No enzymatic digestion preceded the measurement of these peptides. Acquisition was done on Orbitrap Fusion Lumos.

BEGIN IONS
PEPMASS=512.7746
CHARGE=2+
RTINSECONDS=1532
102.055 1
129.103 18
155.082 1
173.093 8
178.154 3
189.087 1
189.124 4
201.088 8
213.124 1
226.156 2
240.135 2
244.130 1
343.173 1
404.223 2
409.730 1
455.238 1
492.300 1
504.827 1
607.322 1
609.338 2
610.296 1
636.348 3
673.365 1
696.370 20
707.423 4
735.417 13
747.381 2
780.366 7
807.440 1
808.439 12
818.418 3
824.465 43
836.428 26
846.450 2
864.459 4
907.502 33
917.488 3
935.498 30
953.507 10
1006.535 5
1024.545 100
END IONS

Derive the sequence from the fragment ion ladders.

The neutral mass is 1023.535 Da for the 2+ precursor at m/z 512.7746.

Start at 19.018 (water plus a proton) and follow the y series from the C-terminus:
y2 189.124: +170.106 = possibly A + V, or G + L/I
y ion 609.338: +420.214 = a gap (residues unknown)
y ion 696.370: +87.032 = S
y ion 824.465: +128.095 = K
y ion 953.507: +129.042 = E
The gap from the last y ion to the whole peptide (MH+) is 71.03, which corresponds to A

b ladder as read from the N-terminus, with a proton (1.007) as the base:
b2 201.088: +200.081 = possibly A + E, or C + P
b ion 673.365: +472.277 = a gap (residues unknown)
b ion 836.428: +163.063 = Y
b ion 935.498: +99.070 = V
The gap from the last b ion to the whole peptide (MH+, less water) is 71.03, which corresponds to A

The complement of y 609.338 lies 257.15 from b 673.365: possibly E + K, or R + T

Result: AEKS[257.15]YVA, incomplete where a mass is shown.

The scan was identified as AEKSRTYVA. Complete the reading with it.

RT weighs 257.149, for the gap of 257.15.
The peptide's calculated mass is 1023.535 Da.

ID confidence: secure, 99%
Interpreted peaks:
Imm-E: 102.06
a2: 173.09
y2: 189.12
b2: 201.09
y7-NH3++: 404.22
y5: 609.34
b6: 673.37
y6: 696.37
y7-NH3: 807.44
a7: 808.44
b7-H2O: 818.42
y7: 824.47
b7: 836.43
a8: 907.50
b8-H2O: 917.49
b8: 935.50
y8: 953.51
p: 1024.55